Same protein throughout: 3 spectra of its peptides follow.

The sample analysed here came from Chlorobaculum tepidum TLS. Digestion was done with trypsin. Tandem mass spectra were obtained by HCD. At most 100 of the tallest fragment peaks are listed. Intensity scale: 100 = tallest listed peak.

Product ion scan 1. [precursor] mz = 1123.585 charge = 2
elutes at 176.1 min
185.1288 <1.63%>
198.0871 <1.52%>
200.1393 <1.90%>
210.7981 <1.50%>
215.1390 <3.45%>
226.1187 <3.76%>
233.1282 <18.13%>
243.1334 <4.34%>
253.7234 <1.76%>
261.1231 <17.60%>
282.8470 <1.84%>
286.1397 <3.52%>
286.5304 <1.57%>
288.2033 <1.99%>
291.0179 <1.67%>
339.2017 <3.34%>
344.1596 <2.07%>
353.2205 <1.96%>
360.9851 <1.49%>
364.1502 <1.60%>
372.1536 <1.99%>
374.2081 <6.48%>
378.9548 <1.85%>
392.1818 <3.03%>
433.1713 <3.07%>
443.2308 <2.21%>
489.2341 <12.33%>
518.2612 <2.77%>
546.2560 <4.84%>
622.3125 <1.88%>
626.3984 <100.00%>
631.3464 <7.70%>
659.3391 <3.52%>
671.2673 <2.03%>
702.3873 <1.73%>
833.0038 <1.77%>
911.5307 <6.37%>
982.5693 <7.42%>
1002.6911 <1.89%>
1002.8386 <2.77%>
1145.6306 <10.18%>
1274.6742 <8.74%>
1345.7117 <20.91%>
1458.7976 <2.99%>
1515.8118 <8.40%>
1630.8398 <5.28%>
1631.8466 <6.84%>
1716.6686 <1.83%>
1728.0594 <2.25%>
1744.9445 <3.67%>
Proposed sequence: LEPYLDGIAEYAGLDPQLLR
Confidence: very high, 99%
Assignments: y_2 (288.2033) | y_5 (626.3984) | y_8 (911.5307) | y_9 (982.5693) | y_10 (1145.6306) | y_11 (1274.6742) | y_12 (1345.7117) | y_13 (1458.7976) | y_14 (1515.8118) | y_15 (1630.8398) | b_2 (243.1334) | a_2 (215.1390) | internal IA (185.1288) | internal PQ (226.1187) | internal PY-CO (233.1282) | internal PY (261.1231) | internal LDG (286.1397) | internal PQL (339.2017) | internal AEY (364.1502) | internal PYL (374.2081) | internal YLD (392.1818) | internal PYLD (489.2341) | internal PYLDG (546.2560) | internal PYLDGI (659.3391) | y_15 iso1 (1631.8466)

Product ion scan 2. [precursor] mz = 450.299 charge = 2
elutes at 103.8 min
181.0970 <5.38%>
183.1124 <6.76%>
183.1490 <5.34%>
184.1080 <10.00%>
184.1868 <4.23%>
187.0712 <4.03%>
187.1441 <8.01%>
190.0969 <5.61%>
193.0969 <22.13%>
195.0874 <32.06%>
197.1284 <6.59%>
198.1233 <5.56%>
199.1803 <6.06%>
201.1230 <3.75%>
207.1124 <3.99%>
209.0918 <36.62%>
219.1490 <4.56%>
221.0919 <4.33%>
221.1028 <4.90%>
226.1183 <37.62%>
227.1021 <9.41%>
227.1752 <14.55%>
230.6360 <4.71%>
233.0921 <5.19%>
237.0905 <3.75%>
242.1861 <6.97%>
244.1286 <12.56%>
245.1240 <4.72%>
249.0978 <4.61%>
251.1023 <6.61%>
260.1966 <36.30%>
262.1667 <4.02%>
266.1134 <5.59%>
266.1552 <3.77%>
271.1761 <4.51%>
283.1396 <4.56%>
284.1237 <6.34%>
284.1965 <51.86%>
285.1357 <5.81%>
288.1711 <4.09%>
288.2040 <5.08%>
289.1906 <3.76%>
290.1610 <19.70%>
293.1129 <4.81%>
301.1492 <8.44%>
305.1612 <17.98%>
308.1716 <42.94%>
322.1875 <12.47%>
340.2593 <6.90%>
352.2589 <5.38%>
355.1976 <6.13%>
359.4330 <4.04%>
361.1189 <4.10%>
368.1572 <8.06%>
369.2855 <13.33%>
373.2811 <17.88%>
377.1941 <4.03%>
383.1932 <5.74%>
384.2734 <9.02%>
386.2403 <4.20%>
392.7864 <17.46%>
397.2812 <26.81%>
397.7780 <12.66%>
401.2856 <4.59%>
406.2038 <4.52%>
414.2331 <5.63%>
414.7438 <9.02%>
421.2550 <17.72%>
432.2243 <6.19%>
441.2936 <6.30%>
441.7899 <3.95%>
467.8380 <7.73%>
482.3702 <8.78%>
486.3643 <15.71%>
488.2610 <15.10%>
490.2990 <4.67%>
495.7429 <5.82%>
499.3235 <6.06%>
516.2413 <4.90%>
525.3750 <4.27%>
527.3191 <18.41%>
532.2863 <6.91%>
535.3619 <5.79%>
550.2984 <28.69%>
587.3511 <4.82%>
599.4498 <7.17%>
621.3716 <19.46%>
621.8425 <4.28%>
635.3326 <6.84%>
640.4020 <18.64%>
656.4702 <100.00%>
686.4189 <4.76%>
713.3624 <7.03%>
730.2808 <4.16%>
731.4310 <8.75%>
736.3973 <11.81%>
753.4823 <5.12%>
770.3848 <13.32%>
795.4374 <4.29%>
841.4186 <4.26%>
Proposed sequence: DKGLLLLK
Confidence: very high, 99%
Assignments: y_2 (260.1966) | y_3 (373.2811) | y_4 (486.3643) | y_5 (599.4498) | y_6 (656.4702) | y_7 2+ (392.7864) | b_2 (244.1286) | b_3 (301.1492) | b_4 (414.2331) | b_5 (527.3191) | b_6 (640.4020) | b_7 (753.4823) | y_2-H2O (242.1861) | y_7-NH3 2+ (384.2734) | b_2-H2O (226.1183) | b_2-NH3 (227.1021) | b_3-H2O (283.1396) | b_3-NH3 (284.1237) | a_4 (386.2403) | a_5 (499.3235) | precursor-H2O 2+ (441.2936) | precursor-NH3 2+ (441.7899) | internal GLL (284.1965) | internal LLL (340.2593) | internal GLLL (397.2812)
Likely co-fragmented peptide: HGIPTAGYEVFR [z=3] - b_2 (195.0874) | b_3 (308.1716) | y_2 (322.1875) | y_3 (421.2550) | y_4 (550.2984) | y_5 (713.3624) | y_6 (770.3848) | y_7 (841.4186)

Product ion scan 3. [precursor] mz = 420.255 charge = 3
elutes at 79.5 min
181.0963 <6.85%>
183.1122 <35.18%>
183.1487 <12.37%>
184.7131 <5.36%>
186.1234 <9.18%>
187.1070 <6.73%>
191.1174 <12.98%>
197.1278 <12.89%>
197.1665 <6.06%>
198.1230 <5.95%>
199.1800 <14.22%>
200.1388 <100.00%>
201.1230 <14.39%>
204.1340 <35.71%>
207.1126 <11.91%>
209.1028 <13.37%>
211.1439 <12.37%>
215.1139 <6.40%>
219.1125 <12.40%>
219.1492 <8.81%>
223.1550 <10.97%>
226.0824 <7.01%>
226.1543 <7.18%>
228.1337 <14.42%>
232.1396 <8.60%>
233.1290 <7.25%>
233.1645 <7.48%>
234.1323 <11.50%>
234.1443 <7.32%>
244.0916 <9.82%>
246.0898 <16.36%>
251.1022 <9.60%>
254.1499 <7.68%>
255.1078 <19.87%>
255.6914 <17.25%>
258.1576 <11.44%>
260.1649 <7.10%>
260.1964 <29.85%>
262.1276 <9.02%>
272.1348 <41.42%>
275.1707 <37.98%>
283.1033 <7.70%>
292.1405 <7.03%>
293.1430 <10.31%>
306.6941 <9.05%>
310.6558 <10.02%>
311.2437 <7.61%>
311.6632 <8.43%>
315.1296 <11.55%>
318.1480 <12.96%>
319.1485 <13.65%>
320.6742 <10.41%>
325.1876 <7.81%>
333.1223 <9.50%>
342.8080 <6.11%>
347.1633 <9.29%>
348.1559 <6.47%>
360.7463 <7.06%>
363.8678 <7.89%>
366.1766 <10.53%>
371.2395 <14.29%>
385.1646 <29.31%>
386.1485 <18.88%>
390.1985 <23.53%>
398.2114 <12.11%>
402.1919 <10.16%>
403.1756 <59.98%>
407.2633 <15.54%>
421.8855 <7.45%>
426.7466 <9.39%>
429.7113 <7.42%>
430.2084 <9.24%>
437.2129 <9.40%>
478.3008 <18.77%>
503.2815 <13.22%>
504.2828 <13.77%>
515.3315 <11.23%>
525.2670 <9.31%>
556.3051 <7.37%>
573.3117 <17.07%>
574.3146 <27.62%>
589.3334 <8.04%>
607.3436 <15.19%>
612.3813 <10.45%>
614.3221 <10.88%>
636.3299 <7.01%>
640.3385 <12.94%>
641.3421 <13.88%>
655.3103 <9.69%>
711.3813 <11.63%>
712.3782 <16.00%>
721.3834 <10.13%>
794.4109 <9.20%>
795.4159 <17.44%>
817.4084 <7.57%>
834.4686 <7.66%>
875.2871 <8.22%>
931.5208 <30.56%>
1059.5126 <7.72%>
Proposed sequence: AKKPLNEAFLK
Confidence: very high, 99%
Assignments: y_2 (260.1964) | y_3 (407.2633) | y_3 2+ (204.1340) | y_4 (478.3008) | y_5 (607.3436) | y_6 (721.3834) | y_7 (834.4686) | y_8 (931.5208) | b_2 (200.1388) | b_8 2+ (426.7466) | y_5-H2O (589.3334) | b_2-NH3 (183.1122) | internal NEA (315.1296) | internal PLN (325.1876) | internal EAF (348.1559) | internal PLNEA (525.2670)

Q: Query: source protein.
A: Polysulfide reductase, subunit A, putative (CT0496, Q8KF36).

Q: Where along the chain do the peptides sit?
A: LEPYLDGIAEYAGLDPQLLR (654-673), AKKPLNEAFLK (682-692), DKGLLLLK (721-728).

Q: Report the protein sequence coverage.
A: In residues: 39 of 929, or 4%.